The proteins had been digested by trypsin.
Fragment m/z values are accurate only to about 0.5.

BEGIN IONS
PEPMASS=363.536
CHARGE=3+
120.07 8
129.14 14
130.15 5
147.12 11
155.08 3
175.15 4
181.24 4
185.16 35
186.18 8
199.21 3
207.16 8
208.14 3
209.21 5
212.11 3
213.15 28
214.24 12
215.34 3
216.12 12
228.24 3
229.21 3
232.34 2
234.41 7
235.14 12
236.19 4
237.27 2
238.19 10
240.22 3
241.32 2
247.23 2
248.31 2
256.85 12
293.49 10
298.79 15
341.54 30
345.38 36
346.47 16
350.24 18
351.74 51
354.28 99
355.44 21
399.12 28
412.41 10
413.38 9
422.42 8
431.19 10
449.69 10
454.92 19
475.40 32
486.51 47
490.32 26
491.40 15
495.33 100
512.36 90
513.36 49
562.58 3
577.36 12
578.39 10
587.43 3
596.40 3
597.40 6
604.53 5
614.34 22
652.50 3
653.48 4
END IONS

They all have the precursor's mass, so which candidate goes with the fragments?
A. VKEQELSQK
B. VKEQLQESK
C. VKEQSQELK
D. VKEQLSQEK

Option A, VKEQELSQK. Series b and y, matched ions: 9 for A, 7 for B, 7 for C and 6 for D.

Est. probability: 0.95
Peak annotations:
| m/z | ion |
|---|---|
| 129.14 | y1-18 |
| 147.12 | y1 |
| 228.24 | b2 |
| 238.19 | y4(2+) |
| 298.79 | b5-18(2+) |
| 431.19 | y7(2+) |
| 475.40 | y4 |
| 495.33 | y8(2+) |
| 614.34 | b5 |